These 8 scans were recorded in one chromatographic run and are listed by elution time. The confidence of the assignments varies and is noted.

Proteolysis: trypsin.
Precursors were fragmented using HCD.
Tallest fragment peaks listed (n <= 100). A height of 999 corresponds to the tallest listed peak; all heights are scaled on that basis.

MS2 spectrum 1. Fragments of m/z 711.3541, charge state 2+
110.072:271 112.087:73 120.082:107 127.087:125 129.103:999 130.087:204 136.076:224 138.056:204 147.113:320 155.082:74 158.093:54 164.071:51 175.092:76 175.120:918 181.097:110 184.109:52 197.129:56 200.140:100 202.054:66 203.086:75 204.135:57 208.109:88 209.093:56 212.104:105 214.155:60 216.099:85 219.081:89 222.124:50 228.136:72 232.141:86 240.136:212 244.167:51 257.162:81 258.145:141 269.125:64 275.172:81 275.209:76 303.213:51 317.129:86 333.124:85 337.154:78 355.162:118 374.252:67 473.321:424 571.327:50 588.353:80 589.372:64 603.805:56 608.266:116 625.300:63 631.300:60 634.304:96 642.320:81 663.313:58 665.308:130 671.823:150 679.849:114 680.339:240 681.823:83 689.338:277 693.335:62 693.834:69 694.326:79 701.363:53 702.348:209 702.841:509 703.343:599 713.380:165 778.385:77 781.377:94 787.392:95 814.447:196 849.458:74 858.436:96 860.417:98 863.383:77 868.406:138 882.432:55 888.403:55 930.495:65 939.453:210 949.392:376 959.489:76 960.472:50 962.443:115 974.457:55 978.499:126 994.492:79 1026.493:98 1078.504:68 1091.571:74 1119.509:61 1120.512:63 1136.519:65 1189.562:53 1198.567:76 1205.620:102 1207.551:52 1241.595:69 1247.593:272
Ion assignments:
175.120 y1
303.213 y2
374.252 y3
473.321 y4
588.353 y5
814.447 y7
603.805 y11^2
216.099 b2
608.266 b6
949.392 b9
1119.509 b11
1247.593 b12
158.093 y1-NH3
571.327 y5-NH3
269.125 b3-H2O
702.348 p-H2O^2
702.841 p-NH3^2
112.087 imm R-NH3
703.343 p-NH3^2 isotope
1120.512 b11 isotope
Best match: NTAGIEPEDVAKR with a sodium ion in place of a proton (+21.982 Da) (unlocalised)
Estimated confidence: highly likely, 90%
Runners-up: n/a
Observed mass: 1420.694 Da

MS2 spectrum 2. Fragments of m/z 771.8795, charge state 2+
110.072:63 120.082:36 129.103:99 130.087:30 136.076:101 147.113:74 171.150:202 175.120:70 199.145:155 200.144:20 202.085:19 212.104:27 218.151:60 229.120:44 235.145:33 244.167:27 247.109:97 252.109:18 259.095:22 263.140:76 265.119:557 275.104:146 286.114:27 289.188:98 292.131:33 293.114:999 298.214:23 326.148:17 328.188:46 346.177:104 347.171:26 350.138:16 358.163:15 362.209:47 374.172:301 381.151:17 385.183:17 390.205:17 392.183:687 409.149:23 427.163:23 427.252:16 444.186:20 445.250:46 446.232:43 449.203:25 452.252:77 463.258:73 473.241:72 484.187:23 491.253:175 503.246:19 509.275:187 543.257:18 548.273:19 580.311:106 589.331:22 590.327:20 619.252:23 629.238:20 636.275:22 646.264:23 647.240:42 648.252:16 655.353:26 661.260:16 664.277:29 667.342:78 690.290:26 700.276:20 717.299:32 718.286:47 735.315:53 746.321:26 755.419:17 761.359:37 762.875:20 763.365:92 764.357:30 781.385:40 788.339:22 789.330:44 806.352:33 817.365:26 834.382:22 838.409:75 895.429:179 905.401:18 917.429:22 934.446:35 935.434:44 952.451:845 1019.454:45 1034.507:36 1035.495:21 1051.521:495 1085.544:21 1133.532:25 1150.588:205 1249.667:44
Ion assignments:
147.113 y1
218.151 y2
289.188 y3
452.252 y4
509.275 y5
580.311 y6
667.342 y7
781.385 y8
838.409 y9
895.429 y10
952.451 y11
1051.521 y12
1150.588 y13
1249.667 y14
293.114 b2
392.183 b3
491.253 b4
590.327 b5
129.103 y1-H2O
130.087 y1-NH3
764.357 y8-NH3
934.446 y11-H2O
935.434 y11-NH3
275.104 b2-H2O
374.172 b3-H2O
473.241 b4-H2O
265.119 a2
463.258 a4
762.875 p-NH3^2
171.150 internal VV-CO
199.145 internal VV
202.085 internal NS
235.145 internal YV-CO
263.140 internal YV
286.114 internal GGGN
292.131 internal AGY
298.214 internal VVV
362.209 internal YVV
136.076 imm Y
Best match: EYVVVGGGNSAGYAAK as its M+1 isotope
Estimated confidence: highly likely, 90%
Runners-up: n/a
Chemical formula: C68H104N18O23
Monoisotopic mass: 1540.7522 Da
Backbone bonds with an ion: 14 of 15
Observed mass: 1541.744 Da (M+1 peak)

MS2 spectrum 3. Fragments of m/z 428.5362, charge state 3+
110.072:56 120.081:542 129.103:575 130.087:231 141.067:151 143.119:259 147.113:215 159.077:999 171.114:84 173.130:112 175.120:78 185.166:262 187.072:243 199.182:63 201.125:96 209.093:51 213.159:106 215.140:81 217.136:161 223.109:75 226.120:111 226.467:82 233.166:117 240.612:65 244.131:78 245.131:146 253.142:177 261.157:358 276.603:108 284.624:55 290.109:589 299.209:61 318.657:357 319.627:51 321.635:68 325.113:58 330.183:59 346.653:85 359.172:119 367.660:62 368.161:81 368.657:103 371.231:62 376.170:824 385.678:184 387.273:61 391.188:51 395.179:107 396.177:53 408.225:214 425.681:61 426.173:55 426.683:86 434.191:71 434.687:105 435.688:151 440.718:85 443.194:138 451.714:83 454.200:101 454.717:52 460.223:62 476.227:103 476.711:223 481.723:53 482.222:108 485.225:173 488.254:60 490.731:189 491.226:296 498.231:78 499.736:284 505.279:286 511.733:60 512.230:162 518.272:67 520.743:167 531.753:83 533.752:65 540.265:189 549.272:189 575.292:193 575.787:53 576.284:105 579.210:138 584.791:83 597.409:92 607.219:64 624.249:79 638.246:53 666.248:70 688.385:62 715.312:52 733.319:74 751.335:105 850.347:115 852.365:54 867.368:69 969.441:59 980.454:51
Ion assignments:
147.113 y1
261.157 y2
408.225 y3
505.279 y4
253.142 y4^2
443.194 y8^2
499.736 y9^2
549.272 y10^2
584.791 y11^2
187.072 b2
666.248 b7
129.103 y1-H2O
130.087 y1-NH3
244.131 y2-NH3
488.254 y4-NH3
867.368 y8-H2O
434.191 y8-H2O^2
434.687 y8-NH3^2
980.454 y9-H2O
490.731 y9-H2O^2
491.226 y9-NH3^2
540.265 y10-H2O^2
575.787 y11-H2O^2
576.284 y11-NH3^2
159.077 a2
638.246 a7
359.172 internal PFN
120.081 imm F
Best match: DAVLDGGIPFNK and a calcium ion in place of two protons (+37.947 Da), position not fixed by the fragments
Estimated confidence: highly likely, 90%
Runners-up: n/a
Observed mass: 1282.587 Da

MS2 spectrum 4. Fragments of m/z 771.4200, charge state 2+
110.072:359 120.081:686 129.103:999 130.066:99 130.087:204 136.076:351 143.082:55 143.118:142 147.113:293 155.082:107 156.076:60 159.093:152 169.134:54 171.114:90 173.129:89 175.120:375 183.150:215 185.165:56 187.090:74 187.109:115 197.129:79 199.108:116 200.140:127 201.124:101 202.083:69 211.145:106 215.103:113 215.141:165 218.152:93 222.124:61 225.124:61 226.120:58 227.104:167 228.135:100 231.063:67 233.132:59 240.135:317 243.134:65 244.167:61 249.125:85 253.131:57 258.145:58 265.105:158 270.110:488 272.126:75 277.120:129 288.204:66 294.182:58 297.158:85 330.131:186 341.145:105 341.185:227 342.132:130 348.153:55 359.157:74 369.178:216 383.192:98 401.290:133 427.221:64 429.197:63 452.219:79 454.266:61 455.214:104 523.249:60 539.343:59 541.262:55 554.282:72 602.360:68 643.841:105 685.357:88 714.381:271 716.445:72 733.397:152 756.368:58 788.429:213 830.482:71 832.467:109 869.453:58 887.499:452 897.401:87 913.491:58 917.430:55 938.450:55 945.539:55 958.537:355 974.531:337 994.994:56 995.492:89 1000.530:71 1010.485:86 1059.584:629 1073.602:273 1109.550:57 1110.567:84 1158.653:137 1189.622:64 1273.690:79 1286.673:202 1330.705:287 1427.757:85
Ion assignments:
175.120 y1
288.204 y2
401.290 y3
830.482 y7
887.499 y8
958.537 y9
1059.584 y10
1158.653 y11
1273.690 y12
1330.705 y13
1427.757 y14
714.381 y14^2
211.145 b2
383.192 b4
183.150 a2
270.110 internal PGD
272.126 internal GDV
369.178 internal PGDV
541.262 internal PGDVTA
Best match: IPGDVTAGNSLDILR as its M+1 isotope
Estimated confidence: almost certain, 99%
Runners-up: n/a
Chemical formula: C66H113N19O23
Monoisotopic mass: 1539.8257 Da
Backbone bonds with an ion: 11 of 14
Observed mass: 1540.825 Da (M+1 peak)

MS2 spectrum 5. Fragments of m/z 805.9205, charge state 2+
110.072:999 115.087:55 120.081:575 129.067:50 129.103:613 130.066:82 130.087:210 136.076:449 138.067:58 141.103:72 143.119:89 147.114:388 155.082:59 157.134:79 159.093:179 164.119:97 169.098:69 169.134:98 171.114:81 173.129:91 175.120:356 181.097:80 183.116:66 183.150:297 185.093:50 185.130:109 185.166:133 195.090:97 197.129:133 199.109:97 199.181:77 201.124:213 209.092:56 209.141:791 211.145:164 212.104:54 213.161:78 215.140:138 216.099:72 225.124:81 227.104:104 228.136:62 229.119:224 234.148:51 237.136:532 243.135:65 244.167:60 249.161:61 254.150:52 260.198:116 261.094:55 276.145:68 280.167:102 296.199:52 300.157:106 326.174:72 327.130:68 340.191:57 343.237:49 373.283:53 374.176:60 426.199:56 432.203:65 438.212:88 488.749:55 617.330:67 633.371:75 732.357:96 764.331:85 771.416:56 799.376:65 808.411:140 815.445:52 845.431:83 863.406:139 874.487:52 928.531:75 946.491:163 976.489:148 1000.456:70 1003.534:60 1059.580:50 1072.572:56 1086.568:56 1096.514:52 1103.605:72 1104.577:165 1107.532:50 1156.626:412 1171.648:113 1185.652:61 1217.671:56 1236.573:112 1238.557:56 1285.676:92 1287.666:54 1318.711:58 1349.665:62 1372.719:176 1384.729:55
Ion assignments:
147.114 y1
260.198 y2
373.283 y3
633.371 y5
1171.648 y10
1372.719 y12
237.136 b2
438.212 b4
764.331 b7
863.406 b8
432.203 b8^2
976.489 b9
488.749 b9^2
1107.532 b10
1236.573 b11
1349.665 b12
129.103 y1-H2O
130.087 y1-NH3
209.141 a2
327.130 internal PND
374.176 internal LME
426.199 internal PNDV
110.072 imm H
Best match: HVSNPNDVLMELIK as its M+2 isotope
Estimated confidence: highly likely, 90%
Runners-up: n/a
Chemical formula: C70H117N19O22S
Monoisotopic mass: 1607.8341 Da
Backbone bonds with an ion: 9 of 13
Observed mass: 1609.826 Da (M+2 peak)

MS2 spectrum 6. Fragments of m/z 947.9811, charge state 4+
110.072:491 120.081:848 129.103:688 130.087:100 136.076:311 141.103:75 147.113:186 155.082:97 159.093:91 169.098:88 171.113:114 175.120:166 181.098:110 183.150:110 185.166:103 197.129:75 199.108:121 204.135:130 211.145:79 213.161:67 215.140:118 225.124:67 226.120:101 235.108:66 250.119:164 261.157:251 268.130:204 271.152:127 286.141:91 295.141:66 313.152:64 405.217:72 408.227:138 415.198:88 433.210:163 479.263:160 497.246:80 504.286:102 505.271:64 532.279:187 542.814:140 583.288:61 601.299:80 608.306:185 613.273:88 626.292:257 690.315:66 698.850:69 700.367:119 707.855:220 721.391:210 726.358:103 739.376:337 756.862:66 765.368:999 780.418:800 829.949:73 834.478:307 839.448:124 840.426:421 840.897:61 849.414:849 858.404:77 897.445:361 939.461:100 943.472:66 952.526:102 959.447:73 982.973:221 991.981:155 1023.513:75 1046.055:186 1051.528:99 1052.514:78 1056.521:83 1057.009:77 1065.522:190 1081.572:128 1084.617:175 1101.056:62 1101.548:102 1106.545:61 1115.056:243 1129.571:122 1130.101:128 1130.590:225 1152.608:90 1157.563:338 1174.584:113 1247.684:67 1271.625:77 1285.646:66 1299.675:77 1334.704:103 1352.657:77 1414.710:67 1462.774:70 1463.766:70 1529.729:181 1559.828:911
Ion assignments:
147.113 y1
204.135 y2
261.157 y3
408.227 y4
479.263 y5
608.306 y6
721.391 y7
834.478 y8
1084.617 y10
542.814 y10^2
1247.684 y11
1334.704 y12
1462.774 y14
1559.828 y15
780.418 y15^2
829.949 y16^2
1046.055 y20^2
1081.572 y21^2
1130.101 y22^2
271.152 b2
497.246 b4
626.292 b5
739.376 b6
840.426 b7
897.445 b8
1157.563 b10
1414.710 b12
707.855 b12^2
1529.729 b13
765.368 b13^2
849.414 b15^2
991.981 b18^2
1065.522 b19^2
1115.056 b20^2
1352.657 b25^2
129.103 y1-H2O
130.087 y1-NH3
698.850 b12-H2O^2
756.862 b13-NH3^2
840.897 b15-NH3^2
939.461 b17-H2O^2
982.973 b18-H2O^2
1057.009 b19-NH3^2
1106.545 b20-NH3^2
1129.571 a10
943.472 p-NH3^4
141.103 internal PA-CO
155.082 internal GP
169.098 internal PA
171.113 internal PT-CO
181.098 internal PT-H2O
197.129 internal VP
199.108 internal PT
215.140 internal IT
226.120 internal PGA
235.108 internal SF
268.130 internal PTS-H2O
286.141 internal PTS
313.152 internal PGAS
433.210 internal PTSF
532.279 internal PTSFV
601.299 internal PAPTSF
613.273 internal PGASYH
110.072 imm H
120.081 imm F
136.076 imm Y
1463.766 y14 isotope
Best match: RNPEEITGPYKEDPAPTSFVPGASYHLLIEAFGGK as its M+1 isotope
Estimated confidence: almost certain, 99%
Runners-up: n/a
Chemical formula: C173H259N43O53
Monoisotopic mass: 3786.8893 Da
Backbone bonds with an ion: 26 of 34
Observed mass: 3787.895 Da (M+1 peak)

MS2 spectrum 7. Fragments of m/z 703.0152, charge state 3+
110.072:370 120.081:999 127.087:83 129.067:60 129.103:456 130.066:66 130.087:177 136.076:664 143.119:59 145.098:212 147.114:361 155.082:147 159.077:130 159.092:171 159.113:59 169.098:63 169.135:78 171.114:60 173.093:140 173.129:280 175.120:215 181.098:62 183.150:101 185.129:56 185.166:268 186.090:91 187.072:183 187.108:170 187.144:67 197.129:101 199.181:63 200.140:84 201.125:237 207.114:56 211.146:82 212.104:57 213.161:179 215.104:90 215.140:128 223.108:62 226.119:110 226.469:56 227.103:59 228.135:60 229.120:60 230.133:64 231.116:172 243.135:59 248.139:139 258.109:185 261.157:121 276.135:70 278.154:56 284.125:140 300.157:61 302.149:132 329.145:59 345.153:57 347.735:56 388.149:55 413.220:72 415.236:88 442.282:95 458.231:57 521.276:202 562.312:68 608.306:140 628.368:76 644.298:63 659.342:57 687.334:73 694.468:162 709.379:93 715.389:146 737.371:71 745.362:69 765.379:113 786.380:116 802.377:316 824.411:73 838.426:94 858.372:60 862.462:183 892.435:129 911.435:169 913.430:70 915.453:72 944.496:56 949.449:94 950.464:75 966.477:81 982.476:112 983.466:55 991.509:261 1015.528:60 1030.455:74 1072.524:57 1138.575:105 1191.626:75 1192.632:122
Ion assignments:
147.114 y1
261.157 y2
521.276 y4
608.306 y5
745.362 y6
892.435 y7
991.509 y8
1138.575 y9
915.453 y16^2
276.135 b2
129.103 y1-H2O
130.087 y1-NH3
345.153 b3-H2O
786.380 b8-H2O
949.449 b9-H2O
248.139 a2
258.109 internal ADA
300.157 internal IAD
329.145 internal ADAA
110.072 imm H
120.081 imm F
136.076 imm Y
Best match: QFSIADAAYFVFHSPYNK as its M+2 isotope
Estimated confidence: highly likely, 90%
Runners-up: n/a
Chemical formula: C101H137N23O27
Monoisotopic mass: 2104.0054 Da
Backbone bonds with an ion: 9 of 17
Observed mass: 2106.024 Da (M+2 peak)

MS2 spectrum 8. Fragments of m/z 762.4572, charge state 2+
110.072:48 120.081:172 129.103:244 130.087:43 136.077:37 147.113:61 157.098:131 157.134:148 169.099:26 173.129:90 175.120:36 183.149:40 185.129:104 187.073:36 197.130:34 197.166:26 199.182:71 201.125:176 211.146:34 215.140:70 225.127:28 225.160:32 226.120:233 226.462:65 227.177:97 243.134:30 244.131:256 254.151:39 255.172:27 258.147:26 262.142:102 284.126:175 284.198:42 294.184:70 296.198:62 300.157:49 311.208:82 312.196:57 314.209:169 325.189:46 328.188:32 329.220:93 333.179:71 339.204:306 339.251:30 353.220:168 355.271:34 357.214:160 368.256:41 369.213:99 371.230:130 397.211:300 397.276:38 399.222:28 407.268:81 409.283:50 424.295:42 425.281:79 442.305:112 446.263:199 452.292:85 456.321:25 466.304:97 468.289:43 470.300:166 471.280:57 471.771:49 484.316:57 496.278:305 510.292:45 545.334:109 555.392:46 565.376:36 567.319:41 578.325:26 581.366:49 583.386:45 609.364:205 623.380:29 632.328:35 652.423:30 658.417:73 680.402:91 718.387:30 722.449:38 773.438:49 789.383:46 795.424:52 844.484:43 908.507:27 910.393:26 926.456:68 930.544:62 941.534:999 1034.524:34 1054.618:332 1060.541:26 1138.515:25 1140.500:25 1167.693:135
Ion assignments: -
Best match: no confident match
Observed mass: 1522.900 Da